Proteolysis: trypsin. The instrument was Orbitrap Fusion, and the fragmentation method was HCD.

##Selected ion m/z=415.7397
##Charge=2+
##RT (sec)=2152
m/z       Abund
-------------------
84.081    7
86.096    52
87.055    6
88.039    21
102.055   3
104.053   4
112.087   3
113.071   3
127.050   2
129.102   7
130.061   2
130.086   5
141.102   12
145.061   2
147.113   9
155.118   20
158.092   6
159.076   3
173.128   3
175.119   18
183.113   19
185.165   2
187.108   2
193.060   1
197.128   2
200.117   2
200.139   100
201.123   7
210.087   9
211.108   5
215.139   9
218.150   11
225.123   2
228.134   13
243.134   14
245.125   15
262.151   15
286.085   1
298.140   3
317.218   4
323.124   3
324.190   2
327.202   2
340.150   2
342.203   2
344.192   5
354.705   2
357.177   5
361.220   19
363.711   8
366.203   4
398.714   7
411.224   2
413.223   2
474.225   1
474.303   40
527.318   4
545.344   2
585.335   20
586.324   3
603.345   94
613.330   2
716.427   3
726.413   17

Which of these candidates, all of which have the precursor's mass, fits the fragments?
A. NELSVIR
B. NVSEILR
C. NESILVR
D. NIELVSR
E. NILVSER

The answer is D, NIELVSR. b and y ions matched in the spectrum: 4 for A, 2 for B, 2 for C, 8 for D and 5 for E.

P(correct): 98%
Explained peaks:
y1 175.119
y2 262.151
y3 361.220
y4 474.303
y5 603.345
y6 716.427
b2 228.134
b3 357.177
y1-NH3 158.092
y2-NH3 245.125
y3-NH3 344.192
y5-H2O 585.335
y5-NH3 586.324
b2-NH3 211.108
b3-NH3 340.150
a1 87.055
a2 200.139
int. VS 187.108
int. IE-CO 215.139
int. IE-H2O 225.123
int. IE 243.134
int. ELV-H2O 324.190
int. ELV 342.203
Imm-L/I 86.096
Imm-E 102.055
Imm-R-NH3 112.087